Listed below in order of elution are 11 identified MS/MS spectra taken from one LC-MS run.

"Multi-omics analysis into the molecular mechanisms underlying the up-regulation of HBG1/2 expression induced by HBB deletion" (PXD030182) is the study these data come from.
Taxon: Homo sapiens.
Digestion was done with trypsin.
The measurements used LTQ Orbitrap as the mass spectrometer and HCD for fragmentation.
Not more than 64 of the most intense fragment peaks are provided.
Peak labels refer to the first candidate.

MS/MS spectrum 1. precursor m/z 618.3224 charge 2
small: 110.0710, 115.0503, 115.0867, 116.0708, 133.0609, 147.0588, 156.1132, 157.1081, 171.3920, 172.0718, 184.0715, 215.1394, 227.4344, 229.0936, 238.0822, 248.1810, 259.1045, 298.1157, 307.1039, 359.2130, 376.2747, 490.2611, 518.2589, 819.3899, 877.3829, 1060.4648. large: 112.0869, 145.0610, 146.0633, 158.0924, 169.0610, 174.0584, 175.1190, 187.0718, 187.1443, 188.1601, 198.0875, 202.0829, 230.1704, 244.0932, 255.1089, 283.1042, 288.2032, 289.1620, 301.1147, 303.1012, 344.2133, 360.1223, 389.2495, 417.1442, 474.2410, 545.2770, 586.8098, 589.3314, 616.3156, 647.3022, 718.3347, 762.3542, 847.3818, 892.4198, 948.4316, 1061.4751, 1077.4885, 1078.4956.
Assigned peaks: 175.1190 [y1 +R]; 288.2032 [y2 +L]; 389.2495 [y3 +T]; 589.3314 [y5 +AE]; 892.4198 [y7 +C[+71.0371]E]; 344.2133 [b1 +[+229.1629]-N]; 518.2589 [b2 +C[+71.0371]]; 647.3022 [b3 +E]; 718.3347 [b4 +A]; 847.3818 [b5 +E]; 948.4316 [b6 +T]; 157.1081 [y1-18]; 158.0924 [y1-17]; 490.2611 [a2]; 819.3899 [a5]; 112.0869 [immonium R-17]; 230.1704 [whole tag]
Peptide call: [+229.1629]-NC[+71.0371]EAETLR
Confidence in the match: fairly confident
Competing matches: none close
Neutral mass: 1234.630 Da

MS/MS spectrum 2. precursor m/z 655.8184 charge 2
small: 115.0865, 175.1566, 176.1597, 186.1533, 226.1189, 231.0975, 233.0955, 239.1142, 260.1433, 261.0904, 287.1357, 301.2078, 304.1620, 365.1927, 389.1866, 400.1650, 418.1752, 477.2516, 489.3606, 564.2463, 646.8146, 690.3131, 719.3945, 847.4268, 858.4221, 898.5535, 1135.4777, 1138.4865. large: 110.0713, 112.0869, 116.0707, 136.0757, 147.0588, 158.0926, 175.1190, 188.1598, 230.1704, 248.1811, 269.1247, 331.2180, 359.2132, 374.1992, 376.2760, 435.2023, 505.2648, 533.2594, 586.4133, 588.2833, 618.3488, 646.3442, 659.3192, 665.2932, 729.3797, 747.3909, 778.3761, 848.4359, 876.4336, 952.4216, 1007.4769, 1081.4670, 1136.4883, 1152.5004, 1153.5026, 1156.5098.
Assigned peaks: 175.1190 [y1 +R]; 304.1620 [y2 +E]; 435.2023 [y3 +M]; 564.2463 [y4 +E]; 665.2932 [y5 +T]; 778.3761 [y6 +L]; 952.4216 [y7 +C[+71.0371]]; 359.2132 [b1 +[+229.1629]-E]; 533.2594 [b2 +C[+71.0371]]; 646.3442 [b3 +L]; 747.3909 [b4 +T]; 876.4336 [b5 +E]; 1007.4769 [b6 +M]; 158.0926 [y1-17]; 287.1357 [y2-17]; 418.1752 [y3-17]; 729.3797 [b4-18]; 858.4221 [b5-18]; 331.2180 [a1]; 505.2648 [a2]; 618.3488 [a3]; 719.3945 [a4]; 848.4359 [a5]; 646.8146 [precursor-18^2]; 231.0975 [internal TE]; 233.0955 [internal EM-28]; 261.0904 [internal EM]; 389.1866 [internal C[+71.0371]LT]; 112.0869 [immonium R-17]; 230.1704 [whole tag]
Peptide call: [+229.1629]-EC[+71.0371]LTEMER
Confidence in the match: fairly confident
Competing matches: none close
Neutral mass: 1309.622 Da

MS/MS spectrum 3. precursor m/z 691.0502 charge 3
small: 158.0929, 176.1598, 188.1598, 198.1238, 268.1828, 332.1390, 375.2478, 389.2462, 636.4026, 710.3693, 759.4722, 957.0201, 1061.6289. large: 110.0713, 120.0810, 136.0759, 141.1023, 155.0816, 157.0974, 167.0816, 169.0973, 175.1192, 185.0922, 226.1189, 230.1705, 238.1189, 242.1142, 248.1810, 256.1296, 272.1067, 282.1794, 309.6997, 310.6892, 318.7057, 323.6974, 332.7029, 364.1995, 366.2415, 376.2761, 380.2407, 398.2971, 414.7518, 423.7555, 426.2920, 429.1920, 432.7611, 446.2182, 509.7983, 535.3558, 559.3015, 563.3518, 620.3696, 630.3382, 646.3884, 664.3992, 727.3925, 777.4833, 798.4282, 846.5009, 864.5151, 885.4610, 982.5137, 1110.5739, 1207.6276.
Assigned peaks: 175.1192 [y1 +R]; 446.2182 [y3 +PC[+71.0371]]; 559.3015 [y4 +L]; 630.3382 [y5 +A]; 727.3925 [y6 +P]; 364.1995 [y6^2]; 798.4282 [y7 +A]; 885.4610 [y8 +S]; 982.5137 [y9 +P]; 1110.5739 [y11 +GA]; 1207.6276 [y12 +P]; 426.2920 [b2 +[+229.1629]-PV]; 563.3518 [b3 +H]; 282.1794 [b3^2]; 664.3992 [b4 +T]; 332.7029 [b4^2]; 777.4833 [b5 +L]; 389.2462 [b5^2]; 864.5151 [b6 +S]; 432.7611 [b6^2]; 509.7983 [b8^2 +PG]; 158.0929 [y1-17]; 332.1390 [y2-17]; 429.1920 [y3-17]; 710.3693 [y6-17]; 646.3884 [b4-18]; 323.6974 [b4-18^2]; 759.4722 [b5-18]; 380.2407 [b5-18^2]; 846.5009 [b6-18]; 423.7555 [b6-18^2]; 398.2971 [a2]; 535.3558 [a3]; 636.4026 [a4]; 141.1023 [internal AP-28]; 155.0816 [internal PG]; 157.0974 [internal SP-28]; 167.0816 [internal SP-18]; 169.0973 [internal AP]; 185.0922 [internal SP]; 226.1189 [internal PGA]; 238.1189 [internal APS-18]; 242.1142 [internal SPG]; 256.1296 [internal APS]; 272.1067 [internal PC[+71.0371]]; 110.0713 [immonium H]; 230.1705 [whole tag]
Peptide call: [+229.1629]-PVHTLSPGAPSAPALPC[+71.0371]R
Confidence in the match: fairly confident
Competing matches: none close
Neutral mass: 2070.129 Da

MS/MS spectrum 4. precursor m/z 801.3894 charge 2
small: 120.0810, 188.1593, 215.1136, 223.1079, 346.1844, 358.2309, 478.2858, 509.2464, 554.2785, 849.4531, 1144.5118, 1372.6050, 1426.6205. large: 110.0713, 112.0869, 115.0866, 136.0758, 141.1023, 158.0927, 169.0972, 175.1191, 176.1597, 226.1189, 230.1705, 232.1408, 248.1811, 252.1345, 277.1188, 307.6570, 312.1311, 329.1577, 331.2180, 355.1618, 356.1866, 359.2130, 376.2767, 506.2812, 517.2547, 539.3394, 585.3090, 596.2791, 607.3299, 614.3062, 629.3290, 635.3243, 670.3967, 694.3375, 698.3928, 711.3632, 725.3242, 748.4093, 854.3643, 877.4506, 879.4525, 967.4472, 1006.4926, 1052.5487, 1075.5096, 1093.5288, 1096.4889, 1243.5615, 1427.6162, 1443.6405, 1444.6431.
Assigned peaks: 175.1191 [y1 +R]; 232.1408 [y2 +G]; 346.1844 [y3 +N]; 509.2464 [y4 +Y]; 596.2791 [y5 +S]; 725.3242 [y6 +E]; 854.3643 [y7 +E]; 967.4472 [y8 +L]; 1096.4889 [y9 +E]; 1243.5615 [y10 +F]; 359.2130 [b1 +(tmt)-E]; 506.2812 [b2 +F]; 635.3243 [b3 +E]; 748.4093 [b4 +L]; 877.4506 [b5 +E]; 1006.4926 [b6 +E]; 1093.5288 [b7 +S]; 158.0927 [y1-17]; 215.1136 [y2-17]; 329.1577 [y3-17]; 1075.5096 [b7-18]; 331.2180 [a1]; 478.2858 [a2]; 607.3299 [a3]; 849.4531 [a5]; 277.1188 [internal FE]; 112.0869 [immonium R-17]; 120.0810 [immonium F]; 136.0758 [immonium Y]; 230.1705 [whole tag]
Peptide call: (tmt)-EFELEESYNGR
Confidence in the match: confident
Competing matches: none close
Monoisotopic mass: 1600.7572 Da
Share of listed intensity explained: 55%
Neutral mass: 1600.764 Da

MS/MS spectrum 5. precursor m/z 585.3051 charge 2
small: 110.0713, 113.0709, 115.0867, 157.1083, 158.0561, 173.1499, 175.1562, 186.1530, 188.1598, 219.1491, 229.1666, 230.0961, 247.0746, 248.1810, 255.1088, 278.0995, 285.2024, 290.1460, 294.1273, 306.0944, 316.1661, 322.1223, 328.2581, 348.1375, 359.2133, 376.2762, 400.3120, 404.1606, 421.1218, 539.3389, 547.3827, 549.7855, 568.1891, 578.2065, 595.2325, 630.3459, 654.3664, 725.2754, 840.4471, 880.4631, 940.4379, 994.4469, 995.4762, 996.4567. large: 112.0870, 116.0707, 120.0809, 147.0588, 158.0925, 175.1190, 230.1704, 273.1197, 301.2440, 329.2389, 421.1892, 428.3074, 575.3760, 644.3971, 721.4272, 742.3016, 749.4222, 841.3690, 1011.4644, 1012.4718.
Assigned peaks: 175.1190 [y1 +R]; 290.1460 [y2 +D]; 421.1892 [y3 +M]; 595.2325 [y4 +C[+71.0371]]; 742.3016 [y5 +F]; 841.3690 [y6 +V]; 329.2389 [b1 +[+229.1629]-V]; 428.3074 [b2 +V]; 575.3760 [b3 +F]; 749.4222 [b4 +C[+71.0371]]; 880.4631 [b5 +M]; 157.1083 [y1-18]; 158.0925 [y1-17]; 273.1197 [y2-17]; 404.1606 [y3-17]; 578.2065 [y4-17]; 725.2754 [y5-17]; 301.2440 [a1]; 400.3120 [a2]; 547.3827 [a3]; 721.4272 [a4]; 247.0746 [internal MD]; 278.0995 [internal C[+71.0371]M-28]; 294.1273 [internal FC[+71.0371]-28]; 306.0944 [internal C[+71.0371]M]; 322.1223 [internal FC[+71.0371]]; 421.1218 [internal C[+71.0371]MD]; 568.1891 [internal FC[+71.0371]MD]; 112.0870 [immonium R-17]; 120.0809 [immonium F]; 230.1704 [whole tag]
Peptide call: [+229.1629]-VVFC[+71.0371]MDR
Confidence in the match: fairly confident
Competing matches: none close
Neutral mass: 1168.596 Da

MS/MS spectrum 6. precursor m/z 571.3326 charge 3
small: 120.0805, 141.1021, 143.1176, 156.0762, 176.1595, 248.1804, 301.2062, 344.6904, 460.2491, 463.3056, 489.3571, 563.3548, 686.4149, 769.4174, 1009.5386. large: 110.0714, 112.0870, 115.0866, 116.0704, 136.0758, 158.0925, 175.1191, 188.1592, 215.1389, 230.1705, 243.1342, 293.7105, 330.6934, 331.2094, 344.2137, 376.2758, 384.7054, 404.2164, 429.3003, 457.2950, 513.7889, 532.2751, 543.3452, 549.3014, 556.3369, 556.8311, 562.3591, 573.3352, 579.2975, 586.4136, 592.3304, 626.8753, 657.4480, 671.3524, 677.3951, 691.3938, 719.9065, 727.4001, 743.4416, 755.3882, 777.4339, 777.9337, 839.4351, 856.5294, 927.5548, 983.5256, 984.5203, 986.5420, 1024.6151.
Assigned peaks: 175.1191 [y1 +R]; 331.2094 [y3 +GV]; 460.2491 [y4 +E]; 573.3352 [y5 +L]; 686.4149 [y6 +L]; 743.4416 [y7 +G]; 856.5294 [y8 +L]; 927.5548 [y9 +A]; 1024.6151 [y10 +P]; 404.2164 [b1 +[+229.1629]-C[+71.0371]]; 532.2751 [b2 +Q]; 344.6904 [b3^2 +R]; 513.7889 [b7^2]; 626.8753 [b9^2 +LL]; 691.3938 [b10^2 +E]; 719.9065 [b11^2 +G]; 158.0925 [y1-17]; 671.3524 [b3-17]; 384.7054 [b4-17^2]; 839.4351 [b5-17]; 1009.5386 [b7-17]; 112.0870 [immonium R-17]; 230.1705 [whole tag]
Peptide call: [+229.1629]-C[+71.0371]QRPALGLLEGVR
Confidence in the match: fairly confident
Competing matches: none close
Neutral mass: 1710.976 Da

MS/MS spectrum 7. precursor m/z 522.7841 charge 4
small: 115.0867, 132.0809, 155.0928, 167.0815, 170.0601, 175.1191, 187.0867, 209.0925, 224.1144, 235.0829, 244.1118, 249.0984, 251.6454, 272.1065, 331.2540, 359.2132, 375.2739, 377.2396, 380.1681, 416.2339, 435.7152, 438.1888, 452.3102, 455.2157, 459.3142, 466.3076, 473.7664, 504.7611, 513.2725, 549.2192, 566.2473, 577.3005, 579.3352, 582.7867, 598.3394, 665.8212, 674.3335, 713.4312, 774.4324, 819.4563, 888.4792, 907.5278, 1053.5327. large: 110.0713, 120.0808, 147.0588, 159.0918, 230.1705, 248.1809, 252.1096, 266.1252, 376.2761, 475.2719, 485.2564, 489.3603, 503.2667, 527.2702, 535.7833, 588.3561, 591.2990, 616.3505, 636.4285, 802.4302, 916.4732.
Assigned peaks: 376.2761 [y1 +K[+229.1629]]; 489.3603 [y2 +L]; 636.4285 [y3 +F]; 907.5278 [y5 +PC[+71.0371]]; 359.2132 [b1 +[+229.1629]-E]; 416.2339 [b2 +G]; 503.2667 [b3 +S]; 616.3505 [b4 +I]; 802.4302 [b5 +W]; 916.4732 [b6 +N]; 1053.5327 [b7 +H]; 527.2702 [b7^2]; 591.2990 [b8^2 +Q]; 485.2564 [b3-18]; 598.3394 [b4-18]; 582.7867 [b8-17^2]; 475.2719 [a3]; 588.3561 [a4]; 774.4324 [a5]; 888.4792 [a6]; 224.1144 [internal NH-28]; 244.1118 [internal PC[+71.0371]-28]; 252.1096 [internal NH]; 266.1252 [internal HQ]; 272.1065 [internal PC[+71.0371]]; 380.1681 [internal NHQ]; 438.1888 [internal WNH]; 566.2473 [internal WNHQ]; 110.0713 [immonium H]; 120.0808 [immonium F]; 159.0918 [immonium W]; 230.1705 [whole tag]
Peptide call: [+229.1629]-EGSIWNHQPC[+71.0371]FLK[+229.1629]
Confidence in the match: fairly confident
Competing matches: none close
Neutral mass: 2087.107 Da

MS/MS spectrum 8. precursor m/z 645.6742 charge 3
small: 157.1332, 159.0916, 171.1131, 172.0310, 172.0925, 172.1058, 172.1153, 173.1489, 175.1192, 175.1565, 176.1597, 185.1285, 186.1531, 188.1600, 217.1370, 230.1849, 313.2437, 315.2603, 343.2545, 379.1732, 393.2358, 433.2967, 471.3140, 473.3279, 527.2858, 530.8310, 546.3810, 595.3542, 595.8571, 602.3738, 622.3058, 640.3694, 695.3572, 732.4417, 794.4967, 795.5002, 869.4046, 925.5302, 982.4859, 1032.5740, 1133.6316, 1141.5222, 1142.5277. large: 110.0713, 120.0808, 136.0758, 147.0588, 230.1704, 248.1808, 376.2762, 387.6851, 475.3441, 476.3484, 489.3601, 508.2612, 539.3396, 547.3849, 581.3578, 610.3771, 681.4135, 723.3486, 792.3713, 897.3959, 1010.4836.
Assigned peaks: 376.2762 [y1 +K[+229.1629]]; 539.3396 [y2 +Y]; 610.3771 [y3 +A]; 681.4135 [y4 +A]; 794.4967 [y5 +I]; 925.5302 [y6 +M]; 393.2358 [b1 +[+229.1629]-Y]; 508.2612 [b2 +D]; 622.3058 [b3 +N]; 723.3486 [b4 +T]; 897.3959 [b5 +C[+71.0371]]; 1010.4836 [b6 +L]; 1141.5222 [b7 +M]; 695.3572 [a4]; 869.4046 [a5]; 982.4859 [a6]; 136.0758 [immonium Y]; 230.1704 [whole tag]; 1142.5277 [b7 isotope]
Peptide call: [+229.1629]-YDNTC[+71.0371]LMIAAYK[+229.1629]
Confidence in the match: fairly confident
Competing matches: none close
Neutral mass: 1934.001 Da

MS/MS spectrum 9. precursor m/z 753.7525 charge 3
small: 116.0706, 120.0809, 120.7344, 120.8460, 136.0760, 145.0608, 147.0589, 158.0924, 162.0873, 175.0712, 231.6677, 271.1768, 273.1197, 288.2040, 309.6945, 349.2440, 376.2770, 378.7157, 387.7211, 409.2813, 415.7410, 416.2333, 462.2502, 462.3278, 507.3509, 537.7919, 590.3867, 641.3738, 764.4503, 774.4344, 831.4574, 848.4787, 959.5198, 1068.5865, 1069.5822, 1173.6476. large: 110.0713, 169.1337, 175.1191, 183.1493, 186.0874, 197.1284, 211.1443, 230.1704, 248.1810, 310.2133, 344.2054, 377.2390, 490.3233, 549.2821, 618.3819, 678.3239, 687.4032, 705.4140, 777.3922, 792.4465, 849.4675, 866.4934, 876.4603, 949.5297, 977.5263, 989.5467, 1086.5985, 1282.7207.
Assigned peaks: 175.1191 [y1 +R]; 288.2040 [y2 +I]; 462.2502 [y3 +C[+71.0371]]; 549.2821 [y4 +S]; 678.3239 [y5 +E]; 777.3922 [y6 +V]; 876.4603 [y7 +V]; 989.5467 [y8 +L]; 1086.5985 [y9 +P]; 1282.7207 [y11 +PV]; 377.2390 [b1 +[+229.1629]-F]; 490.3233 [b2 +I]; 618.3819 [b3 +Q]; 705.4140 [b4 +S]; 792.4465 [b5 +S]; 849.4675 [b6 +G]; 977.5263 [b7 +Q]; 1173.6476 [b9 +PV]; 158.0924 [y1-17]; 271.1768 [y2-17]; 1068.5865 [y9-18]; 1069.5822 [y9-17]; 687.4032 [b4-18]; 774.4344 [b5-18]; 831.4574 [b6-18]; 959.5198 [b7-18]; 349.2440 [a1]; 462.3278 [a2]; 590.3867 [a3]; 764.4503 [a5]; 949.5297 [a7]; 145.0608 [internal SG]; 169.1337 [internal PV-28]; 175.0712 [internal SS]; 183.1493 [internal PL-28]; 186.0874 [internal GQ]; 197.1284 [internal PV]; 211.1443 [internal PL]; 273.1197 [internal SGQ]; 310.2133 [internal VPL]; 409.2813 [internal VPLV]; 120.0809 [immonium F]; 230.1704 [whole tag]
Peptide call: [+229.1629]-FIQSSGQPVPLVVESC[+71.0371]IR
Confidence in the match: fairly confident
Competing matches: none close
Neutral mass: 2258.236 Da

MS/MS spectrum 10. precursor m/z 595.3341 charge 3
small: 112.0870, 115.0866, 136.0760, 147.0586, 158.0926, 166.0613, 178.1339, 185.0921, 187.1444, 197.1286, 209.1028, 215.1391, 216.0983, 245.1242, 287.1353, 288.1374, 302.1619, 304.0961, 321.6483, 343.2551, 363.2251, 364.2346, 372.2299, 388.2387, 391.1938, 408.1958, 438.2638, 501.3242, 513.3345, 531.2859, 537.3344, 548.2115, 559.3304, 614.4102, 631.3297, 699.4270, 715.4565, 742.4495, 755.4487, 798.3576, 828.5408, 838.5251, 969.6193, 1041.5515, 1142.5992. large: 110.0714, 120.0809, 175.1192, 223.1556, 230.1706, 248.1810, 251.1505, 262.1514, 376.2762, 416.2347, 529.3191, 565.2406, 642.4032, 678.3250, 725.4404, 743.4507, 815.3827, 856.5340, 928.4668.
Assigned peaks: 175.1192 [y1 +R]; 262.1514 [y2 +S]; 391.1938 [y3 +E]; 565.2406 [y4 +C[+71.0371]]; 678.3250 [y5 +L]; 815.3827 [y6 +H]; 408.1958 [y6^2]; 928.4668 [y7 +L]; 1041.5515 [y8 +L]; 1142.5992 [y9 +T]; 416.2347 [b2 +[+229.1629]-GE]; 529.3191 [b3 +L]; 642.4032 [b4 +I]; 743.4507 [b5 +T]; 856.5340 [b6 +L]; 969.6193 [b7 +L]; 158.0926 [y1-17]; 245.1242 [y2-17]; 548.2115 [y4-17]; 798.3576 [y6-17]; 725.4404 [b5-18]; 838.5251 [b6-18]; 388.2387 [a2]; 501.3242 [a3]; 614.4102 [a4]; 715.4565 [a5]; 828.5408 [a6]; 187.1444 [internal IT-28]; 197.1286 [internal IT-18]; 215.1391 [internal IT]; 223.1556 [internal LH-28]; 251.1505 [internal LH]; 288.1374 [internal LC[+71.0371]]; 304.0961 [internal C[+71.0371]E]; 364.2346 [internal LLH]; 110.0714 [immonium H]; 112.0870 [immonium R-17]; 230.1706 [whole tag]
Peptide call: [+229.1629]-GELITLLHLC[+71.0371]ESR
Confidence in the match: fairly confident
Competing matches: none close
Neutral mass: 1782.980 Da

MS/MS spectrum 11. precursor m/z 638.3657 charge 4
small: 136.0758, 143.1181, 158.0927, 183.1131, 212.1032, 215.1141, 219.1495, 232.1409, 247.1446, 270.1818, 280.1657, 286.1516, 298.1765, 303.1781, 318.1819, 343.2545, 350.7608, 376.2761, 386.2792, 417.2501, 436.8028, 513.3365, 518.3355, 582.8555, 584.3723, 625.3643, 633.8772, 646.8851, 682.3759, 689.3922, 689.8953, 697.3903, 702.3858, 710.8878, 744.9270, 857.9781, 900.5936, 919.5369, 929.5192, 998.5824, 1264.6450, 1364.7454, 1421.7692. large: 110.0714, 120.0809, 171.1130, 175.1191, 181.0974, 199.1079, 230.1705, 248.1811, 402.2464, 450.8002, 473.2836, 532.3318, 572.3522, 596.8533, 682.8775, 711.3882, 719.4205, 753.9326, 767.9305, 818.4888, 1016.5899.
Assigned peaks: 175.1191 [y1 +R]; 232.1409 [y2 +G]; 303.1781 [y3 +A]; 402.2464 [y4 +V]; 473.2836 [y5 +A]; 572.3522 [y6 +V]; 719.4205 [y7 +F]; 818.4888 [y8 +V]; 919.5369 [y9 +T]; 1016.5899 [y10 +P]; 343.2545 [b1 +(tmt)-I]; 350.7608 [b2^2 +K(tmt)]; 386.2792 [b3^2 +A]; 900.5936 [b4 +E]; 450.8002 [b4^2]; 532.3318 [b5^2 +Y]; 596.8533 [b6^2 +E]; 625.3643 [b7^2 +G]; 1364.7454 [b8 +D]; 682.8775 [b8^2]; 1421.7692 [b9 +G]; 711.3882 [b9^2]; 767.9305 [b10^2 +I]; 158.0927 [y1-17]; 215.1141 [y2-17]; 286.1516 [y3-17]; 998.5824 [y10-18]; 857.9781 [b12-18^2]; 143.1181 [internal GI-28]; 171.1130 [internal GI]; 181.0974 [internal PT-18]; 199.1079 [internal PT]; 219.1495 [internal VF-28]; 247.1446 [internal VF]; 270.1818 [internal VAV]; 280.1657 [internal PTV-18]; 298.1765 [internal PTV]; 318.1819 [internal FVA]; 417.2501 [internal VFVA]; 120.0809 [immonium F]; 136.0758 [immonium Y]; 230.1705 [whole tag]
Peptide call: (tmt)-IK(tmt)AEYEGDGIPTVFVAVAGR
Confidence in the match: confident
Competing matches: none close
Monoisotopic mass: 2549.4259 Da
Share of listed intensity explained: 83%
Neutral mass: 2549.434 Da